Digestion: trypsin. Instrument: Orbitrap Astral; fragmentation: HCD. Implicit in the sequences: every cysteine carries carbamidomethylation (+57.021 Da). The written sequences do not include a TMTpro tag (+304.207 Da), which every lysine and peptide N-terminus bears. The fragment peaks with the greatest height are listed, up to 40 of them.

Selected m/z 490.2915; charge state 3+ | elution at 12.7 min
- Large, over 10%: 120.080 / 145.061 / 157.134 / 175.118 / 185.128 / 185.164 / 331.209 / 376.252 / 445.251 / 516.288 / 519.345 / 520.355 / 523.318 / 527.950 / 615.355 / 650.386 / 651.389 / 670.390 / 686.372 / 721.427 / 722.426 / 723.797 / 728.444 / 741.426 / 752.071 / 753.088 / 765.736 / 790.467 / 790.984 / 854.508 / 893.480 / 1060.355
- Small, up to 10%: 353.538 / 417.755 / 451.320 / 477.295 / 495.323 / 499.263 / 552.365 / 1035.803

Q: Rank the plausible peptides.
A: AFFALVANGVR, firm

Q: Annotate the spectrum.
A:
imm(F)	120.080
internal-AL-CO	157.134
y1	175.118
internal-AL	185.128
y3	331.209
b1	376.252
y4	445.251
a2	495.323
y5-NH3	499.263
y5	516.288
b2	523.318
y6	615.355
b3	670.390
y7	728.444
b4	741.426
b5	854.508